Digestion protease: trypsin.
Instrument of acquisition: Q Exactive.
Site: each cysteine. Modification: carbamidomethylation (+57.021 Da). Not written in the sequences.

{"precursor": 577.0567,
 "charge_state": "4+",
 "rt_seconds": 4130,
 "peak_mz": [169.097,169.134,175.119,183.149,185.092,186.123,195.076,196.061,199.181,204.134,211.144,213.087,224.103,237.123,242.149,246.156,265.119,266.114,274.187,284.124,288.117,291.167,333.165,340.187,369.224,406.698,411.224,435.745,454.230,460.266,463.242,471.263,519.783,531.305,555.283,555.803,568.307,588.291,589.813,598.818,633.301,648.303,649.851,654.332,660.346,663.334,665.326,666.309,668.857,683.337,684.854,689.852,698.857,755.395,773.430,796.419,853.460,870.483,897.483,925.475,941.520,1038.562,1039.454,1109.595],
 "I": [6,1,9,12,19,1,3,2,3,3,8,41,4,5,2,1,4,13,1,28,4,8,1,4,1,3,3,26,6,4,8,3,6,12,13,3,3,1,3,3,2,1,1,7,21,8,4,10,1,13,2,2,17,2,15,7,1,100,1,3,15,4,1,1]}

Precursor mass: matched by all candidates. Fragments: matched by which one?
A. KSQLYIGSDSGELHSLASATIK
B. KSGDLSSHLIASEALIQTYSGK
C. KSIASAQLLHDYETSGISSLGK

B.

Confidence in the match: 0.99
Peak labels: 186.123 is y2-H2O; 204.134 is y2; 288.117 is int(ASE); 291.167 is y3; 333.165 is y6-H2O 2+; 406.698 is b8 2+; 454.230 is y4; 463.242 is b9 2+; 519.783 is b10 2+; 555.283 is y5; 588.291 is b6; 589.813 is b12-H2O 2+; 598.818 is b12 2+; 654.332 is b13-H2O 2+; 663.334 is b13 2+; 665.326 is y6-H2O; 666.309 is y6-NH3; 683.337 is y6; 689.852 is b14-H2O 2+; 698.857 is b14 2+; 755.395 is b15 2+; 796.419 is y7; 897.483 is a9; 925.475 is b9; 1038.562 is b10; 1109.595 is b11